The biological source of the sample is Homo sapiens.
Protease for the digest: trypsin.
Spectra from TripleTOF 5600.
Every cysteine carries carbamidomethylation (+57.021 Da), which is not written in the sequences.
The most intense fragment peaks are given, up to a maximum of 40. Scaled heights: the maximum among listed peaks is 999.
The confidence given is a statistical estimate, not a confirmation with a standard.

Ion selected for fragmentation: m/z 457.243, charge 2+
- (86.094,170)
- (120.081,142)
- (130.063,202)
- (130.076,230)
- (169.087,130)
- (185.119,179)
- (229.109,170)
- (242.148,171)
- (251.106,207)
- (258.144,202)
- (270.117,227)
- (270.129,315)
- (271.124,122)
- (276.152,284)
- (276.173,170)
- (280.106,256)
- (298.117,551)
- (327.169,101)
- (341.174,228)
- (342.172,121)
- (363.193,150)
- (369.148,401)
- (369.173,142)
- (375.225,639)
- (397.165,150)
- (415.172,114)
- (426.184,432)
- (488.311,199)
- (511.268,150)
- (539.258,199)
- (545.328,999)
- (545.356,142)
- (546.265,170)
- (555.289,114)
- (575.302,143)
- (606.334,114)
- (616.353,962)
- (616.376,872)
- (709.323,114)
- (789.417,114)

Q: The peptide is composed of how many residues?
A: Residues: 8.

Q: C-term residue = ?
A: Lysine, symbol K.

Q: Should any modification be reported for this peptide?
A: Yes, record cyclisation to pyroglutamate on the N-terminus.

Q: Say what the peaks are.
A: y2 +EK at 276.152; y3 +V at 375.225; y4 +L at 488.311; y5 +G at 545.328; y6 +A at 616.376; b2 +(-17.03)-QW at 298.117; b3 +A at 369.148; b4 +G at 426.184; b5 +L at 539.258; y2-H2O at 258.144; b2-H2O at 280.106; a2 at 270.129; a5 at 511.268; internal-AGL at 242.148; L/I immonium at 86.094

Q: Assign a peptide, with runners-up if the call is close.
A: (-17.03)-QWAGLVEK
Confidence: 99%